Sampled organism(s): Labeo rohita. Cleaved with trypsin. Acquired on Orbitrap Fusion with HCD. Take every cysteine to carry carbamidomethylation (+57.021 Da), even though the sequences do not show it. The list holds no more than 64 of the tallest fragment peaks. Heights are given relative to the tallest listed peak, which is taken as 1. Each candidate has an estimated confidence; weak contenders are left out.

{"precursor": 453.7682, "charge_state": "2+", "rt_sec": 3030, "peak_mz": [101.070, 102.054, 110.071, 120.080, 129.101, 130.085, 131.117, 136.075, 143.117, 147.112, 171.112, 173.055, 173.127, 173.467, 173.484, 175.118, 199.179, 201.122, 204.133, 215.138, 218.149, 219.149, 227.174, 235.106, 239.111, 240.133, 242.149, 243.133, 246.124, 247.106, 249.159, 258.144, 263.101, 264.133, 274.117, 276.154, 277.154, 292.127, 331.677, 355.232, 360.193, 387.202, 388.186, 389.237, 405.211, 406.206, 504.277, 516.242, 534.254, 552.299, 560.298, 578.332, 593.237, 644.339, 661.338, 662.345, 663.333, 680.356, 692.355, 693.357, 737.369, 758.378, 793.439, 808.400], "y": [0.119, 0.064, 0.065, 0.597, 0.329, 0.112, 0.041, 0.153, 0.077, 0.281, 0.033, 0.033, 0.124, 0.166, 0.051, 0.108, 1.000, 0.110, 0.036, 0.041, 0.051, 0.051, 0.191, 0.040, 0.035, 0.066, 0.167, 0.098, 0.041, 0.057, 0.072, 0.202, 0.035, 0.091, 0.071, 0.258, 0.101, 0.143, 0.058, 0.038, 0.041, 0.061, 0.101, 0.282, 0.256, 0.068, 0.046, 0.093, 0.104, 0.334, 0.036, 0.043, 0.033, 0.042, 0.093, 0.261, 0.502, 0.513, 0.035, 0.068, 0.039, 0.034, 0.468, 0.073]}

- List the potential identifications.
    LLQYLEK | 99%

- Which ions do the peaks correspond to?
    147.112 y1
  276.154 y2
  389.237 y3
  552.299 y4
  680.356 y5
  793.439 y6
  227.174 b2
  355.232 b3
  129.101 y1-H2O
  130.085 y1-NH3
  258.144 y2-H2O
  662.345 y5-H2O
  663.333 y5-NH3
  331.677 y5-H2O 2+
  199.179 a2
  215.138 internal LE-CO
  242.149 internal LQ
  243.133 internal LE
  249.159 internal YL-CO
  264.133 internal QY-CO
  277.154 internal YL
  292.127 internal QY
  405.211 internal LQY
  534.254 internal QYLE
  101.070 imm Q
  102.054 imm E
  136.075 imm Y

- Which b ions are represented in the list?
  b2 and b3.